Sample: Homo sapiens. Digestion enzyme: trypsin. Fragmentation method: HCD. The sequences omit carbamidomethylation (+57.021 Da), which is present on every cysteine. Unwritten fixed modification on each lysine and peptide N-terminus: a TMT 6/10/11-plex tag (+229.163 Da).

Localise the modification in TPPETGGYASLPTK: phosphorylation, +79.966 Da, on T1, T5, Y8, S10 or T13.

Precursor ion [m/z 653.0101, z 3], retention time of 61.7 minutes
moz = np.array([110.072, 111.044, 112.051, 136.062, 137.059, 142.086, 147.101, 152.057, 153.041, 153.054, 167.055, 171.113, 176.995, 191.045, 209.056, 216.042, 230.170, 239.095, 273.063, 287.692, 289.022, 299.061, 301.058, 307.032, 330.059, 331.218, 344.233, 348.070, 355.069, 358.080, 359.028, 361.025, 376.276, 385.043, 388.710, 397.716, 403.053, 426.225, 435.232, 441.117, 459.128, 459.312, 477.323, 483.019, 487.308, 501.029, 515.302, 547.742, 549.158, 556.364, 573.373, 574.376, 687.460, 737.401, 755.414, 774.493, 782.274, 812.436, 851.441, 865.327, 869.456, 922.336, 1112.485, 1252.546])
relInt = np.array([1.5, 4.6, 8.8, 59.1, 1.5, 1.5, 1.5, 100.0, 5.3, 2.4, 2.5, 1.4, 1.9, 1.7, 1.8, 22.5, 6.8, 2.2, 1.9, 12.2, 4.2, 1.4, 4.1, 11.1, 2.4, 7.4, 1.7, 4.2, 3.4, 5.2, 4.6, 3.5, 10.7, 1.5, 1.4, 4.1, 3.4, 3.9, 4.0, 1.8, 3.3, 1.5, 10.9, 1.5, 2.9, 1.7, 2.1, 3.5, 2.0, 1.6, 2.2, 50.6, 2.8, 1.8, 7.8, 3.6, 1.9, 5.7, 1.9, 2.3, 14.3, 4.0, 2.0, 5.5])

Assigned site Y8: TPPETGGY[+79.9663]ASLPTK. A modification at Y8 accounts for y(5) at 774.493 and b(8) at 1112.485, whereas one at S10 does not. Judged by b(5) at 755.414, b(6) at 812.436 and b(7) at 869.456, the fit is to Y8 and not to T5. Checked against y(3)^2 at 287.692, y(2) at 477.323 and y(3) at 574.376: Y8 fits, no fit for T13.

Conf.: high, 99%
Ions assigned: 216.042 -> imm Y(ph) | 230.170 -> tag ion | 287.692 -> y(3)^2 | 331.218 -> b(1) | 344.233 -> y(4)^2 | 358.080 -> internal-GGY[+79.9663] | 376.276 -> y(1) | 459.128 -> internal-TGGY[+79.9663] | 459.312 -> y(2)-18 | 477.323 -> y(2) | 556.364 -> y(3)-18 | 574.376 -> y(3) | 687.460 -> y(4) | 737.401 -> b(5)-18 | 755.414 -> b(5) | 774.493 -> y(5) | 812.436 -> b(6) | 851.441 -> b(7)-18 | 869.456 -> b(7) | 1112.485 -> b(8) | 1252.546 -> b(10)-18